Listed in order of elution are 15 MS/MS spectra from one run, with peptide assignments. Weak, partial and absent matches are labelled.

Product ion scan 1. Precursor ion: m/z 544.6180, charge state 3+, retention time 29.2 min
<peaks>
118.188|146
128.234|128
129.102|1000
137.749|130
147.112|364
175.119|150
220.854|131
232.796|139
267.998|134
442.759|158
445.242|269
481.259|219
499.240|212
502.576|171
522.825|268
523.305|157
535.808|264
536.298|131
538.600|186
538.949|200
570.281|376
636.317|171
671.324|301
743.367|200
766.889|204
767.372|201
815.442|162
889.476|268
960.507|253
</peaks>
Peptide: RMGPGATAGGAEKSNVK via the M+1 peak
How sure: good, 90%
Mods: none
Marked peaks: y1 = 147.112, y9 = 889.476, y9²⁺ = 445.242, y10 = 960.507, b5 = 499.240, b6 = 570.281, b7 = 671.324, b14²⁺ = 636.317, y1-H2O = 129.102, p-NH3³⁺ = 538.600

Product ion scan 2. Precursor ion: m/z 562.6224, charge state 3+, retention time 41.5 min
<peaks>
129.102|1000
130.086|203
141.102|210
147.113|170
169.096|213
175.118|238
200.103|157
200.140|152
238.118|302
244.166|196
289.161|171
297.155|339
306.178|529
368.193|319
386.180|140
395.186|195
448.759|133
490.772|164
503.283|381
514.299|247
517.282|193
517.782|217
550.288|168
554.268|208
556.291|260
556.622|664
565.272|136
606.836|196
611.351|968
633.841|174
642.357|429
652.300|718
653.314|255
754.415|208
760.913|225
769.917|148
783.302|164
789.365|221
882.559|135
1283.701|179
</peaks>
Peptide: GGLRKPEASHSFENR via the M+1 peak
How sure: good, 85%
Mods: none
From protein: Isoform 2 of NADH dehydrogenase [ubiquinone] flavoprotein 3, mitochondrial (NDUFV3, P56181-2)
Marked peaks: y1 = 175.118, y2 = 289.161, y4 = 565.272, y5 = 652.300, y6 = 789.365, y6²⁺ = 395.186, b9²⁺ = 448.759, b10²⁺ = 517.282, y6-H2O²⁺ = 386.180, a3 = 200.140, p-H2O³⁺ = 556.291, p-NH3³⁺ = 556.622, b10²⁺ M+1 = 517.782

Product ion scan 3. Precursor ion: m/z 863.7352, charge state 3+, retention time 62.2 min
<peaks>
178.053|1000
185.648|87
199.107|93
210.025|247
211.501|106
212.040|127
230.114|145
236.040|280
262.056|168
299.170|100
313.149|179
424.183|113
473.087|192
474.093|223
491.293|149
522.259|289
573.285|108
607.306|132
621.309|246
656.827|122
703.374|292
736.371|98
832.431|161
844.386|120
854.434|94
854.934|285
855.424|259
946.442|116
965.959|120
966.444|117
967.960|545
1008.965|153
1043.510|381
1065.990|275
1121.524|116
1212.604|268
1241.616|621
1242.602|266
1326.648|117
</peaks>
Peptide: GATTQNSEICSGQAPTPDQPDTSKR
How sure: good, 90%
Mods: none
From protein: Twinkle mtDNA helicase (TWNK, Q96RR1)
Marked peaks: y4 = 491.293, y6 = 703.374, y9 = 1043.510, y9²⁺ = 522.259, y11 = 1241.616, y11²⁺ = 621.309, y12²⁺ = 656.827, y16²⁺ = 844.386, y19²⁺ = 1008.965, y20²⁺ = 1065.990, b3 = 230.114, b4-H2O = 313.149

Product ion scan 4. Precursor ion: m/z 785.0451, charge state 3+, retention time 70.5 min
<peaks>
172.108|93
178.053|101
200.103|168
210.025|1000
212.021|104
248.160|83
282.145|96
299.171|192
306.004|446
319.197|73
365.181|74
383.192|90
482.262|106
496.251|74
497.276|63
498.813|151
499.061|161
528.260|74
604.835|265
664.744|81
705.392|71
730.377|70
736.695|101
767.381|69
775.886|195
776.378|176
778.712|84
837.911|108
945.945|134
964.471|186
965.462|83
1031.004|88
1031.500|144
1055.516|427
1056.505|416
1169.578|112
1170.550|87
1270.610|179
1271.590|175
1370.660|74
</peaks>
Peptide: GSFGLTDTRNTTHGSDSVVSASR via the M+1 peak
How sure: tentative, 60%
Marked peaks: y7 = 705.392, y10 = 964.471, y16²⁺ = 837.911, y18²⁺ = 945.945, y20²⁺ = 1031.004, y21³⁺ = 736.695, b10-H2O = 1031.500, b13-H2O = 1370.660, p-H2O³⁺ = 778.712

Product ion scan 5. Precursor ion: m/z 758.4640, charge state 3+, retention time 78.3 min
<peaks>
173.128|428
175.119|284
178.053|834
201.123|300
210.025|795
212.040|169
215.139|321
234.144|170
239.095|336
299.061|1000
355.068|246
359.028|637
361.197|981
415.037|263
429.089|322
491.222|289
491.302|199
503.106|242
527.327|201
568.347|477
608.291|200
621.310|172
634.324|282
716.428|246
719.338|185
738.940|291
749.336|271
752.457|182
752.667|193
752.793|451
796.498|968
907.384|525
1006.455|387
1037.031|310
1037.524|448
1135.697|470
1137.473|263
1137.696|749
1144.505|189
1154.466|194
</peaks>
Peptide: FGNPRKPVLKPNKPLILANR via the M+1 peak
How sure: tentative, 60%
Marked peaks: y1 = 175.119, y7 = 796.498, y10 = 1135.697, y10²⁺ = 568.347, b10 = 1137.696, b13²⁺ = 738.940, p-NH3³⁺ = 752.457, p-NH3³⁺ M+1 = 752.793

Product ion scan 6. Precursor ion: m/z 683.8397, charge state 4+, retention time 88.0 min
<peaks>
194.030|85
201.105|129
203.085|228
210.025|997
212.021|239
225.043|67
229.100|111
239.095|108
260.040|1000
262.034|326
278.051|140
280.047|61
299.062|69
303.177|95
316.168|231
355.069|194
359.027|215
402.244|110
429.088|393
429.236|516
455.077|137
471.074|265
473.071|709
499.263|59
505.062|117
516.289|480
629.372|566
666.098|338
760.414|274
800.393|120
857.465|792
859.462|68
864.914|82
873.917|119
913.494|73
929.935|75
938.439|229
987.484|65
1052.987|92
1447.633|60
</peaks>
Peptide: AMIIAERQKN[Deamidated]GDTSTEEPMLNVQR
How sure: fair, 75%
Marked peaks: y2 = 303.177, y3 = 402.244, y4 = 516.289, y5 = 629.372, y6 = 760.414, y7 = 857.465, y7²⁺ = 429.236, b2 = 203.085, b3 = 316.168, b8 = 913.494, b16²⁺ = 873.917, b17²⁺ = 938.439, y4-NH3 = 499.263, b15-H2O²⁺ = 800.393, b16-H2O²⁺ = 864.914, b17-NH3²⁺ = 929.935, int(PM-CO) = 201.105, int(PM) = 229.100

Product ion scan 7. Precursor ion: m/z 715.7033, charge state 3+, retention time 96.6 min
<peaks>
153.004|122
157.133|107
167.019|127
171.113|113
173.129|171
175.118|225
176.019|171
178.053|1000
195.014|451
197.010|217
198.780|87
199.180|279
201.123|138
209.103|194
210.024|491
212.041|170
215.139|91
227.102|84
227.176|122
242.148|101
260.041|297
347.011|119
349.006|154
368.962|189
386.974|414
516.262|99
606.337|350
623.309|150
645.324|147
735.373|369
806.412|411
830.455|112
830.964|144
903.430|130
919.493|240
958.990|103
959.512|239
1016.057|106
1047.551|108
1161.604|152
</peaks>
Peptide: IQKAQGMPEGGGALAEGFQVR via the M+1 peak
How sure: good, 90%
Mods: none
From protein: Mitofusin-2 (MFN2, O95140)
Marked peaks: y1 = 175.118, y5 = 606.337, y6 = 735.373, y7 = 806.412, y8 = 919.493, y10 = 1047.551, y12 = 1161.604, b2 = 242.148

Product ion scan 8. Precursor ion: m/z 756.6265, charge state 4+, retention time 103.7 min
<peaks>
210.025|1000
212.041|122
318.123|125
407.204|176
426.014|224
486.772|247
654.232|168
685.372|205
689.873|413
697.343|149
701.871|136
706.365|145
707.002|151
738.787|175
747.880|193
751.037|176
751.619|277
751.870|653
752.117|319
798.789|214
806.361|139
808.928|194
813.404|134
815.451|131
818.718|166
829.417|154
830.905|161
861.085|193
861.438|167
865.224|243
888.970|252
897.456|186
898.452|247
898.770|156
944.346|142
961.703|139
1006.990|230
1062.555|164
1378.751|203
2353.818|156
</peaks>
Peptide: SFRGHDLMSNTPDSVPPEELKPYHIR via the M+1 peak
How sure: tentative, 60%
Marked peaks: y5 = 685.372, y11 = 1378.751, y11²⁺ = 689.873, y15²⁺ = 888.970, b7 = 813.404, b7²⁺ = 407.204, p-H2O⁴⁺ = 751.870, p-NH3⁴⁺ = 752.117

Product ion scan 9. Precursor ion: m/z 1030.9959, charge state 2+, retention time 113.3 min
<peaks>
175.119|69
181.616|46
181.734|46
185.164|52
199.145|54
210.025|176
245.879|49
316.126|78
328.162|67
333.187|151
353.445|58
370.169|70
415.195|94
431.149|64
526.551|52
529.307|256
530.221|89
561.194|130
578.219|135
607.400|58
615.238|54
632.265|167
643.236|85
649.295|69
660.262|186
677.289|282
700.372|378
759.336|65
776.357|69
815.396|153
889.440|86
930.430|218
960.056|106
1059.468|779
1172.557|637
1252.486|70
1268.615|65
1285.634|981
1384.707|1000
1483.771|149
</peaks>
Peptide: FDSNNVVLIEDN[Deamidated]GNPVGTR
How sure: firm, 99%
Mods: deamidation on N12
Marked peaks: y1 = 175.119, y3 = 333.187, y5 = 529.307, y7 = 700.372, y8 = 815.396, y9 = 930.430, y10 = 1059.468, y11 = 1172.557, y12 = 1285.634, y13 = 1384.707, y14 = 1483.771, b5 = 578.219, b6 = 677.289, b7 = 776.357, b8 = 889.440, y12-NH3 = 1268.615, b5-NH3 = 561.194, b6-NH3 = 660.262, b7-NH3 = 759.336, a6 = 649.295, int(VV) = 199.145, int(SNN) = 316.126, int(NNV) = 328.162, int(SNNV) = 415.195, int(DSNN) = 431.149

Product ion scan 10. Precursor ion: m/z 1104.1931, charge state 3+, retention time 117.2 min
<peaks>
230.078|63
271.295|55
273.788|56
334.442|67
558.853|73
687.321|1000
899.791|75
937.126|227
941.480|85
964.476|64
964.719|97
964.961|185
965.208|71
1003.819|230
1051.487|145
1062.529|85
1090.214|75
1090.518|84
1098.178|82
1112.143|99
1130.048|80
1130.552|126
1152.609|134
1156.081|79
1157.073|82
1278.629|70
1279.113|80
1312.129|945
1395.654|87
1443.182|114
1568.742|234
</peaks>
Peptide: AGGDAEPRPAEPPAWAGGARPGPGVWDPNWDR via the M+1 peak
How sure: tentative, 60%
Marked peaks: y5 = 687.321, y12 = 1395.654, y21²⁺ = 1130.048, y24²⁺ = 1278.629, b11 = 1051.487, b27²⁺ = 1312.129, p-NH3³⁺ = 1098.178, int(GGD) = 230.078, y21²⁺ M+1 = 1130.552

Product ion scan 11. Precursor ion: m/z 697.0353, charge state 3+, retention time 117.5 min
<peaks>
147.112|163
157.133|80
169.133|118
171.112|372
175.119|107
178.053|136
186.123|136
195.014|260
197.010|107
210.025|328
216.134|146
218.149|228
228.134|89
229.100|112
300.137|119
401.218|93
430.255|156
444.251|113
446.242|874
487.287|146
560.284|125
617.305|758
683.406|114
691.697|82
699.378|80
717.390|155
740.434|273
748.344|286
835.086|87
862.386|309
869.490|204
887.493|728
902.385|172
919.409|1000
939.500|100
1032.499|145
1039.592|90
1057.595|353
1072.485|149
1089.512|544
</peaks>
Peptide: VASKTPVGFIGLGNMGNPMAK
How sure: firm, 99%
Mods: none
From protein: 3-hydroxyisobutyrate dehydrogenase, mitochondrial (HIBADH, P31937)
Cleavage: one end was not made by the enzyme
Marked peaks: y1 = 147.112, y2 = 218.149, y4 = 446.242, y5 = 560.284, y6 = 617.305, y7 = 748.344, y8 = 862.386, y9 = 919.409, y10 = 1032.499, y11 = 1089.512, b2 = 171.112, b5 = 487.287, b7 = 683.406, b8 = 740.434, b9 = 887.493, b9²⁺ = 444.251, b11 = 1057.595, y9-NH3 = 902.385, y11-NH3 = 1072.485, b9-H2O = 869.490, b11-H2O = 1039.592, int(SK) = 216.134, int(GLG) = 228.134, int(PM) = 229.100, int(PMA) = 300.137, int(PVGF) = 401.218

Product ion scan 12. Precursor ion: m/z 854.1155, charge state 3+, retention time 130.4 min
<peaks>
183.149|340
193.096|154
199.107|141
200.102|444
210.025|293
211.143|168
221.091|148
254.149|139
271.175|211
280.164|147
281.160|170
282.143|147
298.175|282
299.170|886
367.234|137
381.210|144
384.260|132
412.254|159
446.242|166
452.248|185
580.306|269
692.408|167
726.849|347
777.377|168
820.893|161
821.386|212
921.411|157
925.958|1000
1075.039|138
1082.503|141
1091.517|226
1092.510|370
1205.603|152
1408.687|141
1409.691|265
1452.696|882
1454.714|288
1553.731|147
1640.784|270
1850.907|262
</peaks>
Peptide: QAVLGAGLPISTPCTTINKVCASGMK
How sure: good, 90%
Mods: none
From protein: Acetyl-CoA acetyltransferase, mitochondrial (ACAT1, P24752)
Marked peaks: y14 = 1452.696, y14²⁺ = 726.849, y15 = 1553.731, y15²⁺ = 777.377, y16 = 1640.784, y16²⁺ = 820.893, y18 = 1850.907, y18²⁺ = 925.958, y22²⁺ = 1075.039, b2 = 200.102, b3 = 299.170, b4 = 412.254, b3-H2O = 281.160, b3-NH3 = 282.143, b5-NH3 = 452.248, b7-NH3 = 580.306, b8-H2O = 692.408, a3 = 271.175, a4 = 384.260, int(LP-CO) = 183.149, int(TP) = 199.107, int(LP) = 211.143, int(PIS-H2O) = 280.164, int(PIS) = 298.175

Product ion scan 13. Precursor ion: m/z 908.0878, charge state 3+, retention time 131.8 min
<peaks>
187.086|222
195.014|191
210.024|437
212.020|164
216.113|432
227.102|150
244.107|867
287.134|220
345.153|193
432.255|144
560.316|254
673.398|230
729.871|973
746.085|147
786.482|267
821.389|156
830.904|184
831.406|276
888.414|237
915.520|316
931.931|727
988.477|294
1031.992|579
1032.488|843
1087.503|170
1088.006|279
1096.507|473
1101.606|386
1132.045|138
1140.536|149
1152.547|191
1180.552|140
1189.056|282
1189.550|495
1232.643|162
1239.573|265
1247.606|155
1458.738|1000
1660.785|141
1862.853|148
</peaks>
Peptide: GWTGQESLSDSDPEMWELLQREK via the M+1 peak
How sure: firm, 99%
Mods: none
Marked peaks: y3 = 432.255, y4 = 560.316, y5 = 673.398, y6 = 786.482, y7 = 915.520, y8 = 1101.606, y9 = 1232.643, y11 = 1458.738, y11²⁺ = 729.871, y13 = 1660.785, y13²⁺ = 830.904, y14²⁺ = 888.414, y15 = 1862.853, y15²⁺ = 931.931, y16²⁺ = 988.477, y17²⁺ = 1031.992, y18²⁺ = 1096.507, y20²⁺ = 1189.056, y21²⁺ = 1239.573, b2 = 244.107, b3 = 345.153, y18-H2O²⁺ = 1087.503, y18-NH3²⁺ = 1088.006, y20-NH3²⁺ = 1180.552, a2 = 216.113, int(PE) = 227.102, int(TGQ) = 287.134, y13²⁺ M+1 = 831.406, y17²⁺ M+1 = 1032.488, y20²⁺ M+1 = 1189.550

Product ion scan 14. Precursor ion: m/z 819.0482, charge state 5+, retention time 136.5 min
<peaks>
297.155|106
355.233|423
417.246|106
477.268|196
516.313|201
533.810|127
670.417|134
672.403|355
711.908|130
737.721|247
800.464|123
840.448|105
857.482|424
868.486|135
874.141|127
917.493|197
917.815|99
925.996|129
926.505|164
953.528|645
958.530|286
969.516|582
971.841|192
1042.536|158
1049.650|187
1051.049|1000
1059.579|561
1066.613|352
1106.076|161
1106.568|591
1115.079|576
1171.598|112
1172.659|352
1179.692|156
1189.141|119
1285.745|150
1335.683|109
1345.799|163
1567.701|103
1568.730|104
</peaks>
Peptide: ILDKSLPADILYEDQQCLVFRDVAPQAPVHFLVIPK
How sure: tentative, 60%
Marked peaks: y9 = 1049.650, y12 = 1345.799, y23³⁺ = 874.141, b6 = 670.417, b9 = 953.528, b9²⁺ = 477.268, b10 = 1066.613, b10²⁺ = 533.810, b11 = 1179.692, int(APQ) = 297.155

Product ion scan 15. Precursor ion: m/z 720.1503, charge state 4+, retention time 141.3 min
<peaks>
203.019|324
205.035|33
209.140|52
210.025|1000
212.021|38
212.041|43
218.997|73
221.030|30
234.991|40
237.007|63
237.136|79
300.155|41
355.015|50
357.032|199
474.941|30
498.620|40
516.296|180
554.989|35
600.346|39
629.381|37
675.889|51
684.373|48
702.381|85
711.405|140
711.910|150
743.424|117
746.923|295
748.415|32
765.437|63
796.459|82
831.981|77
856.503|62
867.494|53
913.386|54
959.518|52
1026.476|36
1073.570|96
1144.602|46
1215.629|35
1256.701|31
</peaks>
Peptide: HVSPLIGRFVPFAAVAAANCINIPLMR
How sure: firm, 99%
Mods: none
From protein: Sideroflexin-1 (SFXN1, Q9H9B4)
Marked peaks: y4 = 516.296, y5 = 629.381, y6 = 743.424, y7 = 856.503, y8 = 959.518, y9 = 1073.570, y10 = 1144.602, y11 = 1215.629, b2 = 237.136, b12²⁺ = 675.889, b13²⁺ = 711.405, b14²⁺ = 746.923, b15²⁺ = 796.459, b16²⁺ = 831.981, b16³⁺ = 554.989, b17²⁺ = 867.494, a2 = 209.140, b13²⁺ M+1 = 711.910

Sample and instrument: Species listed for the study: Homo sapiens and Mus musculus. The proteins were cleaved with trypsin. The data come from Q Exactive.